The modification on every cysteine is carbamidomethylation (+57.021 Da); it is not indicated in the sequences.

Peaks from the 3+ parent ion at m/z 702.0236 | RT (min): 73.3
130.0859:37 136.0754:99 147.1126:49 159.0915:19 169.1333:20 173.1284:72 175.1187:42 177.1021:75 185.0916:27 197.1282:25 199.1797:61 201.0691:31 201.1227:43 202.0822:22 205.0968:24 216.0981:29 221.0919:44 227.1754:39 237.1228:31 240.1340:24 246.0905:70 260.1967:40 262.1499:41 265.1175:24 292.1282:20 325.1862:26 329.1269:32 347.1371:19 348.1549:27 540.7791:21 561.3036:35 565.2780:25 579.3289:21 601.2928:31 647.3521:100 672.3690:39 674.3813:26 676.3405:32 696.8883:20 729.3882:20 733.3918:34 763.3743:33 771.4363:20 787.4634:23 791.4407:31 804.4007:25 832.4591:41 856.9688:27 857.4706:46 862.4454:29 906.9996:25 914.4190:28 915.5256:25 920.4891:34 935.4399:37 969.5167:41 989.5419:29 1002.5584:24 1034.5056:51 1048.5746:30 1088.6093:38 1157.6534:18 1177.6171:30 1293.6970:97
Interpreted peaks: 147.11 = y1 +K, 260.20 = y2 +L, 733.39 = y6, 832.46 = y7 +V, 969.52 = y8 +H, 1293.70 = y11 +PVQ, 647.35 = y11++, 696.89 = y12++ +V, 246.09 = b2 +MN, 347.14 = b3 +T, 130.09 = y1-NH3, 540.78 = y9-NH3++, 329.13 = b3-H2O, 914.42 = b16-NH3++, 325.19 = internal PVQ, 676.34 = internal PVQHVD, 136.08 = imm Y
Best hit: MNTYTTVPVQHVDQMVLK
Reliability: very strong
Modifications: none | Calculated monoisotopic mass: 2103.0493 Da | Mass error: -0.1 ppm | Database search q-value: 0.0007 | Source protein: Uroporphyrinogen-III synthase (KK1_019138, A0A151TBW8) | Precursor neutral mass: 2103.049 Da | Order taken from the database: M1-N2, Y4-T6, P8-Q10, D13-V16

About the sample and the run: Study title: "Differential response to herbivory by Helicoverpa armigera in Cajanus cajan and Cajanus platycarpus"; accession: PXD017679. The sample was taken from Cajanus cajan. Sample details: material: leaf. Digest: trypsin. Spectra were acquired on Q Exactive HF.